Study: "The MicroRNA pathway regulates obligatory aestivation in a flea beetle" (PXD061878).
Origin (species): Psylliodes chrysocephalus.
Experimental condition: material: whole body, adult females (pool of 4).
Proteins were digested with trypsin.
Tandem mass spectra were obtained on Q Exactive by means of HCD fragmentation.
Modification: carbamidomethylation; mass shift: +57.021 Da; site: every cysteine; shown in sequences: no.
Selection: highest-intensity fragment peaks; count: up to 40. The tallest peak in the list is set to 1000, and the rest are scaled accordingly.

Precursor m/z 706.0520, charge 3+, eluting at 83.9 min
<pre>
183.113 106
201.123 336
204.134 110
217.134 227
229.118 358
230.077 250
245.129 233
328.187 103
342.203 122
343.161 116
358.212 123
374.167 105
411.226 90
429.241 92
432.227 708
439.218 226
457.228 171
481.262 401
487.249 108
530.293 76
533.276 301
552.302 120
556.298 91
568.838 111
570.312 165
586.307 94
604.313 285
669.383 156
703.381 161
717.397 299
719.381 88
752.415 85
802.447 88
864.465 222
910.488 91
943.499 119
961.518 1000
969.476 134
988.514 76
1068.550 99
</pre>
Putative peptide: EVIDLVTSANLPFLATPMGK, probability 0.99
Modified residues: none | Error: +2.6 ppm | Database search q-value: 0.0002 | Source protein: 2-hydroxyacyl-CoA lyase (PSYICH_LOCUS10580, A0A9P0D4C9) | Residues: 222-241 | Organism: Psylliodes chrysocephalus | Neutral mass: 2115.134 Da
Fragment matches:
* 201.123 = a2+
* 204.134 = y2+
* 217.134 = int. PF-CO
* 229.118 = b2+
* 245.129 = int. PF
* 328.187 = int. VID
* 342.203 = b3+
* 358.212 = int. LPF
* 374.167 = int. TSAN
* 432.227 = y4+
* 439.218 = b4-H2O+
* 457.228 = b4+
* 481.262 = y9++
* 533.276 = y5+
* 552.302 = b5-H2O+
* 570.312 = b5+
* 586.307 = y6-H2O+
* 604.313 = y6+
* 669.383 = b6+
* 717.397 = y7+
* 752.415 = b7-H2O+
* 864.465 = y8+
* 910.488 = b9-H2O+
* 943.499 = y9-H2O+
* 961.518 = y9+